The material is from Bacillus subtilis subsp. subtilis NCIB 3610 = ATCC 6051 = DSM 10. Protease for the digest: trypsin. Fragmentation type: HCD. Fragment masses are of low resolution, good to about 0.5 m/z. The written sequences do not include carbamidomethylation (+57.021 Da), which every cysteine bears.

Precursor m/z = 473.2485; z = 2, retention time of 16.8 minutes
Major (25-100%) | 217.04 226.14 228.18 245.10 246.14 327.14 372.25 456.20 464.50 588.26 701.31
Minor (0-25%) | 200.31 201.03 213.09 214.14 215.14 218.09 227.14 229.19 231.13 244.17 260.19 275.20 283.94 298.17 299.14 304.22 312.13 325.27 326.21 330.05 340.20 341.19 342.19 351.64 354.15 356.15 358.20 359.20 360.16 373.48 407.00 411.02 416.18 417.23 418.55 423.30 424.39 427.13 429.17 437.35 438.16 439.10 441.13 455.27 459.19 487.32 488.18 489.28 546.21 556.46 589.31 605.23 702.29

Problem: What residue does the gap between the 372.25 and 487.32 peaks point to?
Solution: Spacing 115.07 -> aspartate (D), residue mass 115.03.

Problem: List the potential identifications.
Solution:
#1 DEITDPKK (prob. 98%)

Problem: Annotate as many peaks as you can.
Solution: a2 217.04; y4^2 244.17; b2 245.10; y2 275.20; b3-H2O 340.20; b3 358.20; y3 372.25; b4-H2O 441.13; b4 459.19; p-H2O^2 464.50; y4 487.32; a5 546.21; y5 588.26; y5 M+1 589.31; y6 701.31; y6 M+1 702.29

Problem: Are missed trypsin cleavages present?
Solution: Cleavage did not occur after K7; the total is 1.

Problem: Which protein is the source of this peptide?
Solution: Cell division protein FtsA (ftsA, P28264), residues 139 to 146.

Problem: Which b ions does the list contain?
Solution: b2, b3 and b4.

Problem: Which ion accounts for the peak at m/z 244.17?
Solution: The ion y4^2 accounts for m/z 244.17: the last 4 residues (DPKK), charge 2+.